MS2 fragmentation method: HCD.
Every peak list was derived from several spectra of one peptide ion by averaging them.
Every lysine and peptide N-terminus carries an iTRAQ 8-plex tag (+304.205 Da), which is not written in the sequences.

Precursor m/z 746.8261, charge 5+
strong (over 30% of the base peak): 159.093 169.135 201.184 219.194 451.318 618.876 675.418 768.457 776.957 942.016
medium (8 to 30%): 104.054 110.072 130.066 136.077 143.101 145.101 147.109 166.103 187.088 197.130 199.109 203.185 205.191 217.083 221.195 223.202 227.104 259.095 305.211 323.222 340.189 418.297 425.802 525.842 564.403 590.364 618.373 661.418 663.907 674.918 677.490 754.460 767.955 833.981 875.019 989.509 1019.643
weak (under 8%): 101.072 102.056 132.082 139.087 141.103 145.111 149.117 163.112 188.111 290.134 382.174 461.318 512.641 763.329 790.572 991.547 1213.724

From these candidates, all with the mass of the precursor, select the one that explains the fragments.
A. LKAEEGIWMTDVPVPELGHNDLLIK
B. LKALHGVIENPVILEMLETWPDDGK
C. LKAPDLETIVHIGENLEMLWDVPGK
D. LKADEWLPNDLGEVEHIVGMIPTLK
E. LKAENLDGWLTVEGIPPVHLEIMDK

The peptide is LKAEEGIWMTDVPVPELGHNDLLIK (A). Matched b and y ion counts: 20 for A, 4 for B, 4 for C, 5 for D and 7 for E.

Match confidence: near certain
Peak labels:
m/z 451.318: y1+
m/z 564.403: y2+
m/z 677.490: y3+
m/z 790.572: y4+
m/z 1019.643: y6+
m/z 1213.724: y8+
m/z 663.907: y9++
m/z 776.957: y11++
m/z 875.019: y13++
m/z 418.297: b1+
m/z 425.802: b2++
m/z 461.318: b3++
m/z 525.842: b4++
m/z 590.364: b5++
m/z 618.876: b6++
m/z 675.418: b7++
m/z 768.457: b8++
m/z 833.981: b9++
m/z 942.016: b11++
m/z 991.547: b12++
m/z 767.955: y11-H2O++
m/z 169.135: int(VP-CO)
m/z 197.130: int(VP)
m/z 199.109: int(PE-CO)
m/z 217.083: int(TD)
m/z 227.104: int(PE)
m/z 259.095: int(EE)
m/z 340.189: int(PEL)
m/z 102.056: immonium E
m/z 104.054: immonium M
m/z 110.072: immonium H
m/z 159.093: immonium W
m/z 305.211: cleaved tag